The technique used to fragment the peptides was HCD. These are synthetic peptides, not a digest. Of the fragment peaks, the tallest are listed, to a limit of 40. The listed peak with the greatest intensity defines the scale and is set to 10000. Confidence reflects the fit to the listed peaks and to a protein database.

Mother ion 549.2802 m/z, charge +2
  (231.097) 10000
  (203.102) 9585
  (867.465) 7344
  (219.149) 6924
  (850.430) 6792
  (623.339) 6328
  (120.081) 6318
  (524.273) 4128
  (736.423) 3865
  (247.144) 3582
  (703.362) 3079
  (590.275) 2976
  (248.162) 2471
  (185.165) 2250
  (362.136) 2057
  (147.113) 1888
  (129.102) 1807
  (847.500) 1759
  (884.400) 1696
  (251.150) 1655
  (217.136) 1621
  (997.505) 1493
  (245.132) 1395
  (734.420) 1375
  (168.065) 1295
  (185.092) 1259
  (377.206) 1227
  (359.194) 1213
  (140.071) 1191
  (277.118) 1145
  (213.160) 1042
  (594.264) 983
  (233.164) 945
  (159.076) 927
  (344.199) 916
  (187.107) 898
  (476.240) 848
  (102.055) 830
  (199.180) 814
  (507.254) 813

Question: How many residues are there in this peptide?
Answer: Residue count: 9.

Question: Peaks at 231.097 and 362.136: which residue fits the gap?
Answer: gap=131.039; residue=methionine (M); residue mass=131.040

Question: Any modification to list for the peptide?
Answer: No.

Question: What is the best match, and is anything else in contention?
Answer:
1. TEMIVFETK - confident

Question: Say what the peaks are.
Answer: 102.06 = imm E | 120.08 = imm F | 129.10 = y1-H2O | 147.11 = y1 | 185.17 = int IV-CO | 203.10 = a2 | 213.16 = int IV | 217.14 = int MI-CO | 219.15 = int VF-CO | 231.10 = b2 | 245.13 = int MI | 247.14 = int VF | 248.16 = y2 | 277.12 = int FE | 344.20 = int MIV | 359.19 = y3-H2O | 362.14 = b3 | 377.21 = y3 | 524.27 = y4 | 623.34 = y5 | 736.42 = y6 | 850.43 = y7-NH3 | 867.47 = y7

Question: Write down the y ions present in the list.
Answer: y1, y2, y3, y4, y5, y6 and y7.

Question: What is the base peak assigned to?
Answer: Assignment for m/z 231.097: b2, i.e. the first 2 residues (TE), charge 1+.

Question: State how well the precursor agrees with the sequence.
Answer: Theory gives m/z 549.2810; the error is then -1.5 ppm.